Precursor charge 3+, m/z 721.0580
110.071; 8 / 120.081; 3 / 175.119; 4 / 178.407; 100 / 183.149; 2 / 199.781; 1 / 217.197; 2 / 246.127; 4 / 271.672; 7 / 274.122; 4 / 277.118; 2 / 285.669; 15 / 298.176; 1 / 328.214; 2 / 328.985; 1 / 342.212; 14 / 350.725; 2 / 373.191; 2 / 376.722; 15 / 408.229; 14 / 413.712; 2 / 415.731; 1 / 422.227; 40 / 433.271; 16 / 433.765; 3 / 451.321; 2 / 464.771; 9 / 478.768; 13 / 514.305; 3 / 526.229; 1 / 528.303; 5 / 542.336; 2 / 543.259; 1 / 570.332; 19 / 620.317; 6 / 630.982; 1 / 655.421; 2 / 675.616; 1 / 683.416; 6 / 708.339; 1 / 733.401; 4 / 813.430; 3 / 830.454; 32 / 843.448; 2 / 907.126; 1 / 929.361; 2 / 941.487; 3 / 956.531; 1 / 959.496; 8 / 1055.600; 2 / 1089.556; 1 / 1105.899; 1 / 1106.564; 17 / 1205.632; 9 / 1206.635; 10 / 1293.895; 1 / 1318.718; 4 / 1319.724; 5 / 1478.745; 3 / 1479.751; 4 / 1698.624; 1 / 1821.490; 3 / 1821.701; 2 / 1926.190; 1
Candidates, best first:
* [+304.2071]-QHLC[+57.0215]LVFEPLSMNLR: secure, 99%
Mods: a TMTpro tag on the N-terminus and carbamidomethylation on C4
Molecular formula: C90[13C]7H158N24[15N]2O25S2
Error: +0.6 ppm
Cleavages seen: 11 of 14
From protein: Serine/threonine-protein kinase PRP4 homolog (PRP4K, Q13523)
Position in protein: 761-775
Organism: Homo sapiens
Fragment assignments: b4^2+ 422.227; y7 830.454; b2 570.332; y9 1106.564; b1 433.271; b2^2+ 285.669; b3^2+ 342.212; b5^2+ 478.768; y10 M+1 1206.635; y10 1205.632; imm(H) 110.071; y8 959.496; b3 683.416; y5 620.317; b6^2+ 528.303; y11 M+1 1319.724; y12 M+1 1479.751; internal LC[+57.0215] 274.122; internal LC[+57.0215]-28 246.127; y6 733.401; y11 1318.718; y1 175.119; y7-17 813.430; imm(F) 120.081; y8-18 941.487; y12 1478.745; internal C[+57.0215]LV 373.191; a2 542.336; b4-17^2+ 413.712; internal FE 277.118; b4 843.448; a3 655.421; b6 1055.600; internal PLS 298.176; y7^2+ 415.731; internal PLSMN 543.259; b5 956.531

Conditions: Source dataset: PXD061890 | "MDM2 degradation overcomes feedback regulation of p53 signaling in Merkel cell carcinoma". The origin of the sample is Homo sapiens. Proteins were digested with trypsin. Mass spectrometer: Orbitrap Fusion Lumos. Fragmentation method: HCD.